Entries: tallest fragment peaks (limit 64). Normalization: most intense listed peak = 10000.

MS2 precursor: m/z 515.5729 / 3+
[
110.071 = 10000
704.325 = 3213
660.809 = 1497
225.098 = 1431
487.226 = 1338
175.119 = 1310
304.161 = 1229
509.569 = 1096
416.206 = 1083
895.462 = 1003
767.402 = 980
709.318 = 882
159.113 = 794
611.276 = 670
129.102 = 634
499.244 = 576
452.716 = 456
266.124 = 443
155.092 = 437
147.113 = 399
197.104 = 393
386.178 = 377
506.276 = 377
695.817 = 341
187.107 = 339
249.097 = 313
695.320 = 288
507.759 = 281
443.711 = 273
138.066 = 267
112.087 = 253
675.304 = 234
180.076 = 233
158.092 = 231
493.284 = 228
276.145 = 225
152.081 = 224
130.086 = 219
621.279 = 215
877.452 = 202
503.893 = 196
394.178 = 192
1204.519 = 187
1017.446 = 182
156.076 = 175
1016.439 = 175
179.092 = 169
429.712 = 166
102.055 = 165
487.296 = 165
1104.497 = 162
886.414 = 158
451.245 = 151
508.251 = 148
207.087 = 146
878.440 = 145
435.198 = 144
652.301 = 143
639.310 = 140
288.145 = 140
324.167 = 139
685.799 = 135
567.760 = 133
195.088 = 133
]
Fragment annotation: y1 = 175.119, y2 = 304.161, y5 = 675.304, y6^2 = 416.206, y9^2 = 567.760, y10^2 = 611.276, y11^2 = 660.809, y12^2 = 704.325, b2 = 225.098, b3 = 324.167, b11^2 = 621.279, b12^2 = 685.799, y1-NH3 = 158.092, y8-NH3 = 1016.439, y10-NH3 = 1204.519, y11-NH3^2 = 652.301, y12-H2O^2 = 695.320, y12-NH3^2 = 695.817, b2-H2O = 207.087, a2 = 197.104, prec-H2O^3 = 509.569, int. SV-CO = 159.113, int. SV = 187.107, int. DRN = 386.178, imm(E) = 102.055, imm(H) = 110.071, imm(R-NH3) = 112.087, y8-NH3 iso1 = 1017.446
Assignment: HSVSTSDRNQEER (high)
PTMs: none
Mass error: -0.4 ppm

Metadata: This one is from Homo sapiens. The sample: material: cell line; strain: TYKNUCP. Proteins were subjected to digestion with trypsin. Precursors were fragmented using HCD.